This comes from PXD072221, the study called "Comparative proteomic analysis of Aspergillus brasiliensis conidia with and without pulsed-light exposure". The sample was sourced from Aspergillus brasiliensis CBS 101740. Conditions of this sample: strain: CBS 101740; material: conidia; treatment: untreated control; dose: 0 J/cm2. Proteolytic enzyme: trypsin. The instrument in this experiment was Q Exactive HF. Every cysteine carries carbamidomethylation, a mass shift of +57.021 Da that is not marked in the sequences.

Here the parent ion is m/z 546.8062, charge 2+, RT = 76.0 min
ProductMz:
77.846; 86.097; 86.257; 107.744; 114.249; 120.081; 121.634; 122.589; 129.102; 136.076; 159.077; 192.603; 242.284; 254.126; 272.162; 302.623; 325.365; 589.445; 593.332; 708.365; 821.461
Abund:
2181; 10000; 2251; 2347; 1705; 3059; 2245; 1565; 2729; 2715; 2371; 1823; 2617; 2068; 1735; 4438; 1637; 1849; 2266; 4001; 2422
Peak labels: 593.332 y5; 708.365 y6; 821.461 y7; 159.077 b2; 272.162 b3; 86.097 L/I immonium; 120.081 F immonium
ID: SALLDAFLSR [90%]
Elemental formula: C49H81N13O15
Matched intensity: 45%
Cleavages seen: 4 of 9
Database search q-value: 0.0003
Protein: Mitochondrial Rho GTPase (ASPBRDRAFT_36911, A0A1L9V132)
Position in protein: 438-447
Organism: Aspergillus brasiliensis
Order not fixed by the main ion series: S1-A2, A6-R10